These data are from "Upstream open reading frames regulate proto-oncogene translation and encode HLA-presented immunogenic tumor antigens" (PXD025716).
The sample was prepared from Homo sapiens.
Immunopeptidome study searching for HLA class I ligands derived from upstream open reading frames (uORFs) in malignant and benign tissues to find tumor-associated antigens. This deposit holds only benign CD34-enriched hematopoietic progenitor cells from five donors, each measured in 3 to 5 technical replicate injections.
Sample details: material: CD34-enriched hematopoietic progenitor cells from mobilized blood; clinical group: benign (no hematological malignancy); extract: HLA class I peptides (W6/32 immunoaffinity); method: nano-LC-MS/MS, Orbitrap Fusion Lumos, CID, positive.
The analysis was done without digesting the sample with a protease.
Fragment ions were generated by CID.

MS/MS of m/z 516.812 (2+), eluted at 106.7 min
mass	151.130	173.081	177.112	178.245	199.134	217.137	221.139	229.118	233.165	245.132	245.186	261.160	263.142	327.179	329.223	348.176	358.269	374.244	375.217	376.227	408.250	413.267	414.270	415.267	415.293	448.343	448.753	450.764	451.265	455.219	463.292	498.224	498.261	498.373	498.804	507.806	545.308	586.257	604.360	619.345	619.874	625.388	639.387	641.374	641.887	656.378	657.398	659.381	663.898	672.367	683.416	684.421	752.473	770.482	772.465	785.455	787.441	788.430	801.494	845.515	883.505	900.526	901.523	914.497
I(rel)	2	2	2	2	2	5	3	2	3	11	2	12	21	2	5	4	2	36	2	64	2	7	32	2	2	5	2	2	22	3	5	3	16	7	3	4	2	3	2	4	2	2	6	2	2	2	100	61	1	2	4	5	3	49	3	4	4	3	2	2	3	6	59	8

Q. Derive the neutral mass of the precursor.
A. The m/z less the proton mass (1.00728), all multiplied by 2, is 1031.609 Da.

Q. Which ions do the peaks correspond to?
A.
263.142 → y2
376.227 → y3
659.381 → y6
772.465 → y7
261.160 → b2
374.244 → b3
657.398 → b6
770.482 → b7
901.523 → b8
245.132 → y2-H2O
641.374 → y6-H2O
639.387 → b6-H2O
752.473 → b7-H2O
883.505 → b8-H2O
233.165 → a2
507.806 → precursor-H2O^2

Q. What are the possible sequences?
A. FLLPSVIMI, probability 99%

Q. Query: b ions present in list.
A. b2, b3, b6, b7 and b8.